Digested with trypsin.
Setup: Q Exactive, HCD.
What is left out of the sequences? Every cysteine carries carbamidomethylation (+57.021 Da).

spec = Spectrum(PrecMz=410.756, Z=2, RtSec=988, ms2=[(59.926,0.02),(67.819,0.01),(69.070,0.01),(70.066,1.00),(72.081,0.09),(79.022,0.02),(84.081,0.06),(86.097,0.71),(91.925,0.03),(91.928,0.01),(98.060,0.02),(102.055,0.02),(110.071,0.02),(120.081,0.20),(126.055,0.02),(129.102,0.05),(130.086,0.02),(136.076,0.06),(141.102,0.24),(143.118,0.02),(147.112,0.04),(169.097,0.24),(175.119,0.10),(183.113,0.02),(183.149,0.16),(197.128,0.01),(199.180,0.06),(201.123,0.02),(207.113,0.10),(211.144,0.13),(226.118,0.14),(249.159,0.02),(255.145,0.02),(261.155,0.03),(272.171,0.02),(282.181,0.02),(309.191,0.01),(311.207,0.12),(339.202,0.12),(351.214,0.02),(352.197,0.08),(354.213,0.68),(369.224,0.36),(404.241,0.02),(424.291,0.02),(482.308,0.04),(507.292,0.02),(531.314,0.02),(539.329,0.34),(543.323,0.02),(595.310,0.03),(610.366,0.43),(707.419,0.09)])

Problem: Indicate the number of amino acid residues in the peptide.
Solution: Length: 8 residues.

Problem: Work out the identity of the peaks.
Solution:
175.119: y1 +R
272.171: y2 +P
369.224: y3 +P
482.308: y4 +L
539.329: y5 +G
610.366: y6 +A
707.419: y7 +P
354.213: y7²⁺
211.144: b2 +LP
282.181: b3 +A
339.202: b4 +G
255.145: y2-NH3
351.214: y3-H2O
352.197: y3-NH3
183.149: a2
311.207: a4
141.102: internal PA-CO
169.097: internal PA
226.118: internal PAG
70.066: P immonium
86.097: L/I immonium

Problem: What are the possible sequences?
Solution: LPAGLPPR [0.99]

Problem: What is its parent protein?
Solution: Bifunctional glucose-6-phosphate/mannose-6-phosphate isomerase C-terminal domain-containing protein (COPRO5265_1302, B5YA06, Coprothermobacter proteolyticus), residues 125 to 132.

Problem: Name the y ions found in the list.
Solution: y1, y2, y3, y4, y5, y6 and y7.

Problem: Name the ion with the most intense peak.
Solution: The ion P immonium accounts for m/z 70.066: the immonium ion of proline.